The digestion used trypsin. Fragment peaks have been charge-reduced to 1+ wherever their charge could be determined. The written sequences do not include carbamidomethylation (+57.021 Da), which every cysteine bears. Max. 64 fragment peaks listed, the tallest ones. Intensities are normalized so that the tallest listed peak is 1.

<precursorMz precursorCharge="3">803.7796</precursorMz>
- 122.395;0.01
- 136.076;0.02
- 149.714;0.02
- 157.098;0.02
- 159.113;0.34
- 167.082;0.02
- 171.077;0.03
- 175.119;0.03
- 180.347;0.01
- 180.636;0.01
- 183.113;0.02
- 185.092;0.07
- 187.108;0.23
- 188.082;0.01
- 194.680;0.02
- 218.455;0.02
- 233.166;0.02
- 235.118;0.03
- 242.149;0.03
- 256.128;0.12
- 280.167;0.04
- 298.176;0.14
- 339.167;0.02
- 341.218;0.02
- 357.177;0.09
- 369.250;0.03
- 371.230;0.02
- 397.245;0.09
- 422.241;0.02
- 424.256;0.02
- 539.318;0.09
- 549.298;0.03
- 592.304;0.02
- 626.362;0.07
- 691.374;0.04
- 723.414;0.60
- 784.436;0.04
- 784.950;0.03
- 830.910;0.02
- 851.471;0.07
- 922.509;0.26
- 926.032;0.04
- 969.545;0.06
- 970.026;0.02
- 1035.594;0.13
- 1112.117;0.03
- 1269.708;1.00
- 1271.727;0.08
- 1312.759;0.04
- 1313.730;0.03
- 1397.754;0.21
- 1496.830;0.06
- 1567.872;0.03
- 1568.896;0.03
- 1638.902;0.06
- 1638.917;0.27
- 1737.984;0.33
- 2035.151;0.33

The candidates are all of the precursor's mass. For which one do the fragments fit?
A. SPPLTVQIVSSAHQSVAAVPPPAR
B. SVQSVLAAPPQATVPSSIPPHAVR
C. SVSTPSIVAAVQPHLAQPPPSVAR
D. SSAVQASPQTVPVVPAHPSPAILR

C fits best. Count the b and y ions that match: 3 for A, 3 for B, 18 for C and 1 for D.

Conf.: secure, 99%
Annotated peaks: 1269.708 y12, 723.414 y7, 159.113 a2, 1737.984 y17, 2035.151 y20, 922.509 y9, 187.108 b2, 1397.754 y13, 298.176 int PSI, 1035.594 y10, 256.128 b3-H2O, 357.177 b4-H2O, 539.318 int PSIVAA, 397.245 int PSIV, 851.471 y8, 626.362 y6, 185.092 int PS, 1638.902 y16, 969.545 y19++, 1496.830 y14, 784.436 y15++, 926.032 y18++, 280.167 int PSI-H2O, 1567.872 y15, 242.149 int VAA, 235.118 int PH, 175.119 y1, 1112.117 y22++, 341.218 int VAAV, 167.082 int PS-H2O, 371.230 int SIVA, 157.098 int PS-CO